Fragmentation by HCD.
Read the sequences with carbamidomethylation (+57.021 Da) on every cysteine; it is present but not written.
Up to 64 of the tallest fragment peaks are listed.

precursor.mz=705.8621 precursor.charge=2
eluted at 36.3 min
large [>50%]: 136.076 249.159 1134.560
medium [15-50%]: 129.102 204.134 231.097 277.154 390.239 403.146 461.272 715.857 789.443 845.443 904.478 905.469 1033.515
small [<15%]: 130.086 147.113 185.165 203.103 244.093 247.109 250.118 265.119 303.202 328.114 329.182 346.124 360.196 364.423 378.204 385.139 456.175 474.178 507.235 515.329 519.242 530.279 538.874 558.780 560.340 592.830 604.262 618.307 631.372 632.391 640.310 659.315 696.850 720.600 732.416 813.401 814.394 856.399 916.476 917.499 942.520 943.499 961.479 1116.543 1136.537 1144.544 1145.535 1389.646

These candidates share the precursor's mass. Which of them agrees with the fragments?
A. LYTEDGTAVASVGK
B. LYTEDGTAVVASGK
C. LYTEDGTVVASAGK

LYTEDGTAVASVGK (A). Matching b and y ions: 15 for A, 13 for B and 12 for C.

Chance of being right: 0.99
Matched peaks: 147.113 = y1 | 204.134 = y2 | 303.202 = y3 | 390.239 = y4 | 461.272 = y5 | 560.340 = y6 | 631.372 = y7 | 732.416 = y8 | 789.443 = y9 | 904.478 = y10 | 1033.515 = y11 | 1134.560 = y12 | 277.154 = b2 | 378.204 = b3 | 507.235 = b4 | 129.102 = y1-H2O | 130.086 = y1-NH3 | 1116.543 = y12-H2O | 558.780 = y12-H2O++ | 640.310 = y13-H2O++ | 360.196 = b3-H2O | 604.262 = b5-H2O | 249.159 = a2 | 696.850 = precursor-H2O++ | 203.103 = TE-CO internal | 231.097 = TE internal | 247.109 = YT-H2O internal | 265.119 = YT internal | 328.114 = TED-H2O internal | 329.182 = GTAV internal | 346.124 = TED internal | 403.146 = TEDG internal | 136.076 = imm(Y)